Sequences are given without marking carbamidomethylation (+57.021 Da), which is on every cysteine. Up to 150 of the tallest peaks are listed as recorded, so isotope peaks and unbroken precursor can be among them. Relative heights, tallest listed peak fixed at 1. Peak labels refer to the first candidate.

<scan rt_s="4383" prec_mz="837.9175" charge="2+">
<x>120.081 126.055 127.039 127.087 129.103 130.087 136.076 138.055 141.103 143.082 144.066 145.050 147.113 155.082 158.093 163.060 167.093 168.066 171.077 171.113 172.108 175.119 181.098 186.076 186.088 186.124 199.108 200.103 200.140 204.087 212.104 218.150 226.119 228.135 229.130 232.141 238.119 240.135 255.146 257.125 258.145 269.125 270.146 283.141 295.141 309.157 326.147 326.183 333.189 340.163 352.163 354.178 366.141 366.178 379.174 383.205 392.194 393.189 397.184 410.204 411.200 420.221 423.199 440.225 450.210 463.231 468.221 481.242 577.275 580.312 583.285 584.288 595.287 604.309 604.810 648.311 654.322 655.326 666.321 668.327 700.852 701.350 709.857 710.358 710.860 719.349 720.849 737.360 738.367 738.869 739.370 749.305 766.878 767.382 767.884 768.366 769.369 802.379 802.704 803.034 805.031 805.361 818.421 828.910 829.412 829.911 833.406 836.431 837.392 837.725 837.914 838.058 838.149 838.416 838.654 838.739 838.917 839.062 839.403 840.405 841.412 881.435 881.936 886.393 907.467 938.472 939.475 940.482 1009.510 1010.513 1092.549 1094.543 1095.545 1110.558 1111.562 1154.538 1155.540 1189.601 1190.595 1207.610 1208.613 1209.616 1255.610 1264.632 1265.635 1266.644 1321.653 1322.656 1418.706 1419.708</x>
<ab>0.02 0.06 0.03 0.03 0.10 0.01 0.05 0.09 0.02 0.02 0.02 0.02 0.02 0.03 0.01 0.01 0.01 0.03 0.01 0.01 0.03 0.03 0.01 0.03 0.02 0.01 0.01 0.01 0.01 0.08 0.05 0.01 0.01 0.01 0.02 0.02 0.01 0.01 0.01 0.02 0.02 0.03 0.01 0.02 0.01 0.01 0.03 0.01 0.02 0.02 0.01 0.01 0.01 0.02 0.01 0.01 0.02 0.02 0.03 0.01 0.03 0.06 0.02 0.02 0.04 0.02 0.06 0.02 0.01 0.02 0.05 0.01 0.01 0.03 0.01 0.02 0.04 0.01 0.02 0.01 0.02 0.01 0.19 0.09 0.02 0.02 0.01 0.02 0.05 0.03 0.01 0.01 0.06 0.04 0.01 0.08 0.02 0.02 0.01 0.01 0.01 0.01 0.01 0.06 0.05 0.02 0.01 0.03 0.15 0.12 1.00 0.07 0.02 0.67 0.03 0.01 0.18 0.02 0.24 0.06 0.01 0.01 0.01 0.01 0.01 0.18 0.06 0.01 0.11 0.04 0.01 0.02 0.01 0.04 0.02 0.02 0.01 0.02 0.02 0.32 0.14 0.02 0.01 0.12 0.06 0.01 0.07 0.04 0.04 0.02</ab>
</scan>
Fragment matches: 837.914 precursor^2; 838.416 precursor^2 isotope; 1207.610 y12; 709.857 y15^2; 938.472 y9; 838.917 precursor^2 2nd isotope; 1208.613 y12 isotope; 1264.632 y13; 1009.510 y10; 710.358 y15^2 isotope; 768.366 y7; 1321.653 y14; 828.910 precursor-H2O^2; 420.221 y4; 766.878 y17^2; 468.221 b7; 939.475 y9 isotope; 1265.635 y13 isotope; 583.285 y5; 829.412 precursor-H2O^2 isotope; 738.367 y16^2; 136.076 imm(Y); 212.104 int GGP; 1110.558 y11; 1418.706 y15; 654.322 y6; 450.210 b7-H2O; 1010.513 y10 isotope; 767.382 y17^2 isotope; 1322.656 y14 isotope; 175.119 y1; 172.108 a3; 155.082 int GP; 127.087 int GP-CO; 411.200 b6; 738.869 y16^2 isotope; 604.309 y12^2; 269.125 int GGPG; 257.125 b4; 1209.616 y12 2nd isotope; 1419.708 y15 isotope; 229.130 a4; 737.360 b10; 232.141 y2; 333.189 y3; 1189.601 y12-H2O; 769.369 y7 isotope; 440.225 a7; 481.242 int PGGPTA; 393.189 b6-H2O; 719.349 b10-H2O; 700.852 y15-H2O^2; 1190.595 y12-H2O isotope; 283.141 int AGGP; 710.860 y15^2 2nd isotope; 829.911 precursor-H2O^2 2nd isotope; 1111.562 y11 isotope; 648.311 b9-H2O; 186.088 int AN; 143.082 b2; 666.321 b9; 309.157 int PGGP; 1092.549 b14; 701.350 y15-H2O^2 isotope; 199.108 int PT; 818.421 b11-H2O; 1266.644 y13 2nd isotope; 158.093 y1-NH3; 354.178 b5; 1255.610 b15; 907.467 b12; 604.810 y12^2 isotope; 655.326 y6 isotope; 171.113 int AV; 383.205 a6; 326.183 a5; 584.288 y5 isotope; 739.370 y16^2 2nd isotope; 410.204 int PGGPT; 181.098 int PT-H2O; 200.103 b3; 940.482 y9 2nd isotope; 767.884 y17^2 2nd isotope; 270.146 int PTA
Sequence: AAGGPGGPTAVANAYSTGR (confident)
Modifications: none; Molecular formula: C70H111N23O25; Mass error: +5.0 ppm; Share of listed intensity explained: 73%; Backbone bonds with an ion: 16 of 18; Precursor neutral mass: 1673.820 Da; Order not shown by the fragments: V11-A12

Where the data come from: The sample was prepared from Bombyx mori. Sample details: extract: HILIC glycopeptide enrichment, trypsin in-solution digest. Proteins were subjected to digestion with trypsin. These are HCD spectra acquired on Q Exactive HF.